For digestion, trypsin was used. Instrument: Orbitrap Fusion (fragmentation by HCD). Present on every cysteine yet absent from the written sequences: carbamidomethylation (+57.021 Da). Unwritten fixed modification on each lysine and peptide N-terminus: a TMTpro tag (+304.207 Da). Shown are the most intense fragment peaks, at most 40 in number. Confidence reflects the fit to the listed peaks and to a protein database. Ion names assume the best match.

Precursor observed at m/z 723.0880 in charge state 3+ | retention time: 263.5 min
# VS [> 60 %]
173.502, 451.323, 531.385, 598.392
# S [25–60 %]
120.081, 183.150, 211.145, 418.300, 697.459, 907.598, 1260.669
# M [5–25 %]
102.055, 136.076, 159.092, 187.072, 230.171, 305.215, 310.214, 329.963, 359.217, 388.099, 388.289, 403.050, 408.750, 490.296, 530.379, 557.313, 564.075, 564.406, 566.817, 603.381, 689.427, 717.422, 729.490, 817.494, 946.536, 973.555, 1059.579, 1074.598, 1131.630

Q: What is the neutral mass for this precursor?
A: Result 2166.242 Da; calc: (m/z − 1.00728) × 3.

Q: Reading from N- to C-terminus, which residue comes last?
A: That is lysine (K).

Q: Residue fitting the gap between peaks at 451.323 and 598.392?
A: The residue matching the gap of 147.069 is phenylalanine (F), residue mass 147.068.

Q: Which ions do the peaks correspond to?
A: 451.323 is y(1), 598.392 is y(2), 697.459 is y(3), 907.598 is y(5), 418.300 is b(1), 531.385 is b(2), 729.490 is b(4), 973.555 is b(6), 1074.598 is b(7), 1131.630 is b(8), 1260.669 is b(9), 717.422 is prec-NH3+++, 183.150 is LP-CO internal, 187.072 is GE internal, 211.145 is LP internal, 310.214 is PLV internal, 102.055 is imm E, 120.081 is imm F, 305.215 is whole tag

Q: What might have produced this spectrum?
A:
1. LLPTEDTGEPLVFK: almost certain, 99%